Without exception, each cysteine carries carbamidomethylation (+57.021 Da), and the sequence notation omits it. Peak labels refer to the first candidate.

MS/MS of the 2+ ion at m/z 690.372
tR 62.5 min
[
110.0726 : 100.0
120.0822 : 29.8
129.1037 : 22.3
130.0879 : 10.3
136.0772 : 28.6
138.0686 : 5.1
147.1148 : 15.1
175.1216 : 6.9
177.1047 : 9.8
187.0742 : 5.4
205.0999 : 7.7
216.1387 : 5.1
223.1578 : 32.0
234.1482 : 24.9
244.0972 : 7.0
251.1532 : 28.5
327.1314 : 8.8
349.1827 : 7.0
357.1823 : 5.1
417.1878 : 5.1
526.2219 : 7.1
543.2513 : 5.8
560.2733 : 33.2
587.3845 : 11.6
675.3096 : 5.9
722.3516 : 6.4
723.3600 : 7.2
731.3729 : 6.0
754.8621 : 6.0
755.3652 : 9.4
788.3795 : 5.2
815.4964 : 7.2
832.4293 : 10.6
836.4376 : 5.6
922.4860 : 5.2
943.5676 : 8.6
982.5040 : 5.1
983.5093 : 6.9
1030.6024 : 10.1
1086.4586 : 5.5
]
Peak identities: y1 +R (175.1216) | y5 (587.3845) | y7 +DI (815.4964) | y9 +GA (943.5676) | y10 +S (1030.6024) | b2 +EG (187.0742) | imm(Y) (136.0772)
Candidate: EGYSGADISIIVR, fairly confident
Molecular formula: C60H98N16O21
Share of listed intensity explained: 15%
Bond coverage: 6 of 12
Taxon: Homo sapiens
Peptide ends: one end was not made by the enzyme
Stretches of unproven order: E1-G2, G5-A6, D7-I8, S9-V12

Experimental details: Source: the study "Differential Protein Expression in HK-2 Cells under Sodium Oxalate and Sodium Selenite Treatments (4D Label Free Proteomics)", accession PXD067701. The sample was obtained from Homo sapiens. The protease here was trypsin. Recorded with HCD fragmentation (instrument: Q Exactive).